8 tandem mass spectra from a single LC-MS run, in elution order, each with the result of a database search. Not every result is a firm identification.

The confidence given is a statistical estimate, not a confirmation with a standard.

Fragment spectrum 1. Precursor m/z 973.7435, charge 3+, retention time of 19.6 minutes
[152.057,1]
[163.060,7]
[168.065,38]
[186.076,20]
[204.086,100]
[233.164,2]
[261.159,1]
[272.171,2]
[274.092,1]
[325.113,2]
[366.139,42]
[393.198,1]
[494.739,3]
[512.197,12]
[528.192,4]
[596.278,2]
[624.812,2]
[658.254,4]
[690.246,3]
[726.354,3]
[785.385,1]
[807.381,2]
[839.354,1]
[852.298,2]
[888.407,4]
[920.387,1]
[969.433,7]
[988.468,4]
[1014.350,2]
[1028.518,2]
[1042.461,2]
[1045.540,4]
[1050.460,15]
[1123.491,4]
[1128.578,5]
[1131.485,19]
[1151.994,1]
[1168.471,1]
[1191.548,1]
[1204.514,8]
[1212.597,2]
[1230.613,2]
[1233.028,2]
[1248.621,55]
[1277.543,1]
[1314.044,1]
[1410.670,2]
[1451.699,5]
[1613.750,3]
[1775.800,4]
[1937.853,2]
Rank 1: FLPSNGSAPR plus an N-glycan near 1874 Da; its composition is open
Conf.: highly likely
Runners-up: none in contention
Fragment annotation: 204.086 (ox HexNAc); 1248.621 (Y1); 366.139 (ox HexHexNAc); 168.065 (ox HexNAc-2H2O); 186.076 (ox HexNAc-H2O); 512.197 (ox HexHexNAcFuc); 969.433 (Y5(2+)); 1451.699 (Y2); 528.192 (ox Hex2HexNAc); 1775.800 (Y4); 888.407 (Y4(2+)); 1045.540 (Y0); 1613.750 (Y3); 726.354 (Y2(2+)); 233.164 (a2); 624.812 (Y1(2+)); 807.381 (Y3(2+)); 1937.853 (Y5); 272.171 (y2); 261.159 (b2); 393.198 (y8(2+)); 785.385 (y8)

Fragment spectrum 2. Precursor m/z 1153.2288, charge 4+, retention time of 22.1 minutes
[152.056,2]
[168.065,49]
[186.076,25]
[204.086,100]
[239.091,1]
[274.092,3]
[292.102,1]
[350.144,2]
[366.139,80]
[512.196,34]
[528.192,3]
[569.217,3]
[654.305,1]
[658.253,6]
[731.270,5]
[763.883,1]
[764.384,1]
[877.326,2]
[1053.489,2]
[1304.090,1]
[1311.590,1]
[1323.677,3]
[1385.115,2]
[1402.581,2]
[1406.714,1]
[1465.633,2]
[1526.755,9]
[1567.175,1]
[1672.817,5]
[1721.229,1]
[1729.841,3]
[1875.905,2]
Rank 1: no confident match

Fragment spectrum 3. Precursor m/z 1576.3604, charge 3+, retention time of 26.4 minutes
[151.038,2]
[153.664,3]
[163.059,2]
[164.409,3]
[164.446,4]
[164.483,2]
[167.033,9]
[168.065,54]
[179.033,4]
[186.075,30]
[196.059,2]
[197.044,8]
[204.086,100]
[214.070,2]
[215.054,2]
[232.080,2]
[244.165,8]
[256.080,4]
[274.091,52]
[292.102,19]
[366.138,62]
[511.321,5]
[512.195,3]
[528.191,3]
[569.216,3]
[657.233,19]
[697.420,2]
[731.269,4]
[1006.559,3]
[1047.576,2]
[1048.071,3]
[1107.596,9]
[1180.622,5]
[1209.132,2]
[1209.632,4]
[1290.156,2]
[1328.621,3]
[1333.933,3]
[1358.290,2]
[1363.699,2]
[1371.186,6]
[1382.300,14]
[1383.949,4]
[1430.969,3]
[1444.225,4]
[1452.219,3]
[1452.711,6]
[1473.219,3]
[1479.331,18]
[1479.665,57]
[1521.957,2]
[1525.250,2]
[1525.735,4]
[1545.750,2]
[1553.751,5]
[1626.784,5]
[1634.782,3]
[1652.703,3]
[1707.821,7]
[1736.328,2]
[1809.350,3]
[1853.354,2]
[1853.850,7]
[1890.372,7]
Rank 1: none found

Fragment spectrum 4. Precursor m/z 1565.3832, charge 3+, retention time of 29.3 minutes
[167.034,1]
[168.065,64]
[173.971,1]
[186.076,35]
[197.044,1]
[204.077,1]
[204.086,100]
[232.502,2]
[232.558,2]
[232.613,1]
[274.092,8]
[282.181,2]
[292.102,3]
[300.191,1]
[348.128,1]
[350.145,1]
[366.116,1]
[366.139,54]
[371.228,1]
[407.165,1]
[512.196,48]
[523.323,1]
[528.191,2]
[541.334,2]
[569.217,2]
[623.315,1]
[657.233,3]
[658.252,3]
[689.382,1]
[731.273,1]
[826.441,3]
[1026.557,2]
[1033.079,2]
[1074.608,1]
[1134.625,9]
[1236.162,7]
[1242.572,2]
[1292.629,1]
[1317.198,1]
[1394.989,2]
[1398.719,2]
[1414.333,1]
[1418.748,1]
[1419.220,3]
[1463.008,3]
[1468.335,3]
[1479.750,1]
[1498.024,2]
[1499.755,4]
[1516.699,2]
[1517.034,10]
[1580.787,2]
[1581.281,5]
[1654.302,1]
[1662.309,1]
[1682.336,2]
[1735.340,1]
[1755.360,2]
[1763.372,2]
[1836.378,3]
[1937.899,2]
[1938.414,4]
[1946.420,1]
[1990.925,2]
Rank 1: VVTVAALGTN(HexNAc6Hex6Fuc1NeuAc1)ISIHKDEIGK picked at isotope +1
Conf.: highly likely
Runners-up: none in contention
Matched intensity: 80%
Fragment annotation: 204.086 (ox HexNAc); 168.065 (ox HexNAc-2H2O); 366.139 (ox HexHexNAc); 512.196 (ox HexHexNAcFuc); 186.076 (ox HexNAc-H2O); 1134.625 (Y1(2+)); 274.092 (ox NeuAc-H2O); 1236.162 (Y2(2+)); 826.441 (y7); 292.102 (ox NeuAc); 657.233 (ox HexHexNAcNeuAc); 528.191 (ox Hex2HexNAc); 1026.557 (y9); 1033.079 (Y0(2+)); 282.181 (b3-H2O); 541.334 (b6); 1317.198 (Y3(2+)); 300.191 (b3); 523.323 (b6-H2O); 371.228 (internal VTVA); 689.382 (y6)

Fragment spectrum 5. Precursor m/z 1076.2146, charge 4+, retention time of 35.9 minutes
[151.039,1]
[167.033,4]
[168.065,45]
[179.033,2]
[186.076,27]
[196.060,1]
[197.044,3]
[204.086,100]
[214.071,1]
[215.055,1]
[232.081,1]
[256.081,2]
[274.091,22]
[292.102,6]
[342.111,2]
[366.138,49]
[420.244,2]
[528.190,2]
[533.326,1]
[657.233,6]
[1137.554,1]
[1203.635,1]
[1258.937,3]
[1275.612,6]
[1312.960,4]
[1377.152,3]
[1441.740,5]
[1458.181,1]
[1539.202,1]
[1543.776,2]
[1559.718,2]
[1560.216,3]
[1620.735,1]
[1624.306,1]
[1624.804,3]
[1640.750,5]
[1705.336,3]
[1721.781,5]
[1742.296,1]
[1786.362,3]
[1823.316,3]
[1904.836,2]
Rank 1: no confident match

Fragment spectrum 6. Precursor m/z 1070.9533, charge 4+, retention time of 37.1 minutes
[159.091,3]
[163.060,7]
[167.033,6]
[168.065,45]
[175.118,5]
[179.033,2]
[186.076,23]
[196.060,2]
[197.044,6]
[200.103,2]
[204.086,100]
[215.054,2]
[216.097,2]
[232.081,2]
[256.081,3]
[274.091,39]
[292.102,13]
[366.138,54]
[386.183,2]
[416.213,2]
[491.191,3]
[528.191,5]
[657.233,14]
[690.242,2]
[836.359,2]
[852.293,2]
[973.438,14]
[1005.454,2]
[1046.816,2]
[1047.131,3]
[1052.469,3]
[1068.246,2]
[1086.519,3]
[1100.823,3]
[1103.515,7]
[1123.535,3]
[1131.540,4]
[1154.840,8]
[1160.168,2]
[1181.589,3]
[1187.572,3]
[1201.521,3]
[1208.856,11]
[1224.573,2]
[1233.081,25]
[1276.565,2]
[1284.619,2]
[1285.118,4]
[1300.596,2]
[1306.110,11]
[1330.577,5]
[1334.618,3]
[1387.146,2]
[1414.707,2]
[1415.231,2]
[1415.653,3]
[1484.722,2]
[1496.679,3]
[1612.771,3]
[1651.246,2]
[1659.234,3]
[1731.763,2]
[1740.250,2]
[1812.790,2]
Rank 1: TN(HexNAc3Hex6Fuc1NeuAc1)STFVQALVEHVKEEC(cam)DR
Conf.: highly likely
Runners-up: none in contention
Matched intensity: 73%
Fragment annotation: 204.086 (ox HexNAc); 366.138 (ox HexHexNAc); 168.065 (ox HexNAc-2H2O); 274.091 (ox NeuAc-H2O); 1233.081 (Y1(2+)); 186.076 (ox HexNAc-H2O); 657.233 (ox HexHexNAcNeuAc); 292.102 (ox NeuAc); 1306.110 (Y1+Fuc(2+)); 528.191 (ox Hex2HexNAc); 175.118 (y1); 1131.540 (Y0(2+)); 1334.618 (Y2(2+)); 1496.679 (Y4(2+)); 1415.653 (Y3(2+)); 1612.771 (y13); 1201.521 (y9); 1484.722 (y12); 1300.596 (y10); 690.242 (y5-H2O); 216.097 (b2); 200.103 (internal QA); 836.359 (y6)

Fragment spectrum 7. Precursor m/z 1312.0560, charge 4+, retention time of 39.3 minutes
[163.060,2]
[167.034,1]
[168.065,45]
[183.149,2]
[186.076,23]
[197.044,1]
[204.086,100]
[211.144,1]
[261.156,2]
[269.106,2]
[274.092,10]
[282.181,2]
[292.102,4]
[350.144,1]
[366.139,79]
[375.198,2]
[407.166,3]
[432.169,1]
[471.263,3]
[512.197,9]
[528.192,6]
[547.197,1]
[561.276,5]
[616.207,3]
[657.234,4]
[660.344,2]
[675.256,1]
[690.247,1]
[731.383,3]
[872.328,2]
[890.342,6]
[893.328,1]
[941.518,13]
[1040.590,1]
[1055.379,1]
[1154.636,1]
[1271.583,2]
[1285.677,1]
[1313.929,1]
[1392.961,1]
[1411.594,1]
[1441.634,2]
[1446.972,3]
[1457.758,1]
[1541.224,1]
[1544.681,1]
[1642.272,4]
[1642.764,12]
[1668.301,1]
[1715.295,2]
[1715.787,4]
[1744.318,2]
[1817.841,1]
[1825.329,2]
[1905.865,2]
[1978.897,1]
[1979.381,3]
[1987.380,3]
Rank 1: MHYDQSQPPYYNVTAMNVPIAVWNGGK carrying about 2165 Da of N-glycan of unsettled composition
Conf.: highly likely
Runners-up: none in contention
Fragment annotation: 204.086 (ox HexNAc); 366.139 (ox HexHexNAc); 168.065 (ox HexNAc-2H2O); 186.076 (ox HexNAc-H2O); 941.518 (y9); 1642.764 (Y1(2+)+i); 274.092 (ox NeuAc-H2O); 512.197 (ox HexHexNAcFuc); 528.192 (ox Hex2HexNAc); 890.342 (b7); 561.276 (y5); 657.234 (ox HexHexNAcNeuAc); 1715.787 (Y1+Fuc(2+)+i); 1642.272 (Y1(2+)); 292.102 (ox NeuAc); 471.263 (y9(2+)); 731.383 (y7); 872.328 (b7-H2O); 375.198 (y4); 261.156 (y3); 660.344 (y6); 282.181 (internal PIA); 269.106 (b2); 183.149 (internal PI-CO); 1715.295 (Y1+Fuc(2+)); 1905.865 (Y4(2+)); 432.169 (b3); 675.256 (b5); 1154.636 (y11); 1285.677 (y12); 1457.758 (y14); 1040.590 (y10); 547.197 (b4); 211.144 (internal PI)

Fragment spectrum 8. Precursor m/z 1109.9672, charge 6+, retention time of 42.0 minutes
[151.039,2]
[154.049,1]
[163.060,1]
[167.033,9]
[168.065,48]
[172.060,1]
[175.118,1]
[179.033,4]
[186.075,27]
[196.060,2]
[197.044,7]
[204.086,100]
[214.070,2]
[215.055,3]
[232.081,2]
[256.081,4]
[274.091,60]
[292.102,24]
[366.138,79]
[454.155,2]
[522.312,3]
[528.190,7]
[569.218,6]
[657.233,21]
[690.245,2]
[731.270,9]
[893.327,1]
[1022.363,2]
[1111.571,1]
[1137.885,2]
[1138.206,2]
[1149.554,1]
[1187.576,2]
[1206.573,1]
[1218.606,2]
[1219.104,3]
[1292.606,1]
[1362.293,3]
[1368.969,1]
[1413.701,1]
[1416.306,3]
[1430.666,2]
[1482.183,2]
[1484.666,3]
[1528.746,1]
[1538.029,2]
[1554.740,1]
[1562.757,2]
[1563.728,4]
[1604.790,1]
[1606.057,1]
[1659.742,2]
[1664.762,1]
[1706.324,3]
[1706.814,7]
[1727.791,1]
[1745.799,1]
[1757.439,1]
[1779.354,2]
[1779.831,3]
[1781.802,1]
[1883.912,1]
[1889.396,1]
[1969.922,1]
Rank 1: none found

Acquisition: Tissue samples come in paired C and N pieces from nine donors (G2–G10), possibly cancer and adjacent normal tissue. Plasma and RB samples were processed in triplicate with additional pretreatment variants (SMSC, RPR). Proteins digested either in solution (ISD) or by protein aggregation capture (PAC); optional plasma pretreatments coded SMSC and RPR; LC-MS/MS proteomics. Digest: trypsin. Fragmented by HCD.